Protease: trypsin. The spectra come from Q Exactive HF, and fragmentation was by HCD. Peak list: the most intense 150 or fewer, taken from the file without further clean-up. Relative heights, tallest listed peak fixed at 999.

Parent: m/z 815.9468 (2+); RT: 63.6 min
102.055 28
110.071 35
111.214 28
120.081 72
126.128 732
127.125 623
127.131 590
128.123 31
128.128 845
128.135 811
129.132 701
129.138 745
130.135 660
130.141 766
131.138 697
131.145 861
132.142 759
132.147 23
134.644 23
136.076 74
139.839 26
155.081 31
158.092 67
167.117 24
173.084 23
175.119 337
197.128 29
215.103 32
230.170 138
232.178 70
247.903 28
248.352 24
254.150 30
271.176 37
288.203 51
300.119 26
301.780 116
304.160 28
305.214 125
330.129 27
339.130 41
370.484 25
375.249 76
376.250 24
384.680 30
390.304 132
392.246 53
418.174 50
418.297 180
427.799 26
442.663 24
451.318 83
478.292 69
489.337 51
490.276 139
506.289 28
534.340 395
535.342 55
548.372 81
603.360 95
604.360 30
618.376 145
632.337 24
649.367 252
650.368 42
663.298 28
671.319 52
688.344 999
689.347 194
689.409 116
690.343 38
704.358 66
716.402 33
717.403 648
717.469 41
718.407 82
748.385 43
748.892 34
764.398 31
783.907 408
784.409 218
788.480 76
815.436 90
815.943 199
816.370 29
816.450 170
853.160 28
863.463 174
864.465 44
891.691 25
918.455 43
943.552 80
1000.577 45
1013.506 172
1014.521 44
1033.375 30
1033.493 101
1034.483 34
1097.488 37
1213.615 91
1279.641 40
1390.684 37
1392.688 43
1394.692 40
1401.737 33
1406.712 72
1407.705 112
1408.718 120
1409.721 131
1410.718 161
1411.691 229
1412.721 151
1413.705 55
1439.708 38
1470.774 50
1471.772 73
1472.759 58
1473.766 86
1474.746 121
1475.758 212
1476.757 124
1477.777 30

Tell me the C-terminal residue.
Arginine, symbol R.

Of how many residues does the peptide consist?
It has 12 residues.

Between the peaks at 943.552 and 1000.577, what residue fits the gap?
The spacing comes out at 57.025. That corresponds to glycine (G), residue mass 57.021.

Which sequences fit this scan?
(+304.21)-IAEPLDGPVMER
Posterior probability: 98%
Runners-up: nothing close

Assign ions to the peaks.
[(688.344, "y6"), (131.145, "reporter ion"), (128.128, "reporter ion"), (128.135, "reporter ion"), (130.141, "reporter ion"), (132.142, "reporter ion"), (129.138, "reporter ion"), (126.128, "reporter ion"), (129.132, "reporter ion"), (131.138, "reporter ion"), (130.135, "reporter ion"), (127.125, "reporter ion"), (127.131, "reporter ion"), (175.119, "y1"), (815.943, "p++"), (689.347, "y6 isotope"), (418.297, "b1"), (1013.506, "y9"), (816.450, "p++ isotope"), (618.376, "b3"), (390.304, "a1"), (305.214, "whole tag"), (943.552, "b6"), (158.092, "y1-NH3"), (671.319, "y6-NH3"), (489.337, "b2"), (418.174, "y3-NH3"), (1000.577, "b7"), (128.123, "reporter ion"), (254.150, "int(GPV)"), (102.055, "imm. E"), (304.160, "y2"), (132.147, "reporter ion")]